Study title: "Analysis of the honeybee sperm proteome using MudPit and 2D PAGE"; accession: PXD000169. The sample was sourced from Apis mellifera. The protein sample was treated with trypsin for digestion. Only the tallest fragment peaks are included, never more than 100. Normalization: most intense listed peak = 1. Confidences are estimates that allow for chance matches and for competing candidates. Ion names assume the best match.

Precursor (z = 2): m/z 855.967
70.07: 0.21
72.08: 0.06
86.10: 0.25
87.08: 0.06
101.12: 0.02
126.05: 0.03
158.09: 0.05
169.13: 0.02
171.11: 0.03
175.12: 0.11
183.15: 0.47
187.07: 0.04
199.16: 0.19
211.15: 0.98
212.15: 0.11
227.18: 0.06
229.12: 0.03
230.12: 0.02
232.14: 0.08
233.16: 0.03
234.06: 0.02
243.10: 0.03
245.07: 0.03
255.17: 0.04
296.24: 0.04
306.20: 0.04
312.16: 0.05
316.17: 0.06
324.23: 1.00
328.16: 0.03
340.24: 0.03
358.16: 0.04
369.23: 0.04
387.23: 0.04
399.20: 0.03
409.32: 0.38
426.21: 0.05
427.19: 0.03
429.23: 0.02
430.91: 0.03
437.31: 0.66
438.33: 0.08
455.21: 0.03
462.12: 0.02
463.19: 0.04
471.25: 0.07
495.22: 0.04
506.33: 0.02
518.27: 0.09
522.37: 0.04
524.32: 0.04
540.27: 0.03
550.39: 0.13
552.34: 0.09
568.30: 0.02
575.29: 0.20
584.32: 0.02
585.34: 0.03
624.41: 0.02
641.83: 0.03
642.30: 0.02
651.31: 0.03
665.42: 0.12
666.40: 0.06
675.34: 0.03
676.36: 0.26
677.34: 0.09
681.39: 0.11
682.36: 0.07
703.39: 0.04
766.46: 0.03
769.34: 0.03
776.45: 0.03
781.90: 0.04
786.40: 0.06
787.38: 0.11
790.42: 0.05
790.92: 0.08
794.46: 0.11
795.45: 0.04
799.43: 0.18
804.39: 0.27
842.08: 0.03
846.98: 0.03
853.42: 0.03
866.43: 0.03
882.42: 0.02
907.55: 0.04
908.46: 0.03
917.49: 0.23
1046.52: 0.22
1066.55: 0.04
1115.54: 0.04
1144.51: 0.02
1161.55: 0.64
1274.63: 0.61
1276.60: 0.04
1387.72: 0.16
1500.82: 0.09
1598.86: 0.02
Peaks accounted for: 175.12 y1 +R | 232.14 y2 +G | 518.27 y6 | 575.29 y7 +G | 676.36 y8 +T | 804.39 y9 +Q | 917.49 y10 +I | 1046.52 y11 +E | 1161.55 y12 +D | 1274.63 y13 +L | 1387.72 y14 +I | 1500.82 y15 +L | 799.43 y16^2 +P | 211.15 b2 +IP | 324.23 b3 +L | 437.31 b4 +I | 550.39 b5 +L | 665.42 b6 +D | 794.46 b7 +E | 907.55 b8 +I | 158.09 y1-NH3 | 316.17 y3-NH3 | 786.40 y9-H2O | 787.38 y9-NH3 | 1144.51 y12-NH3 | 790.42 y16-H2O^2 | 790.92 y16-NH3^2 | 776.45 b7-H2O | 183.15 a2 | 296.24 a3 | 409.32 a4 | 846.98 precursor-H2O^2 | 227.18 internal-LI | 229.12 internal-LD | 230.12 internal-QT | 245.07 internal-DE | 358.16 internal-LDE | 471.25 internal-ILDE | 552.34 internal-PLILD | 681.39 internal-PLILDE | 70.07 Imm-P | 86.10 Imm-L/I | 212.15 b2 13C | 795.45 b7 13C
Interpretation: IPLILDEIQTGGGATGR
Confidence: confident
Not ruled out: -
PTMs: none | Chemical formula: C74H127N21O25 | Calculated monoisotopic mass: 1709.9312 Da | Explained intensity: 80% | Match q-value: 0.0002 | Taxon: Apis mellifera | Termini: one end was not made by the enzyme | Stretches of unproven order: G12-T15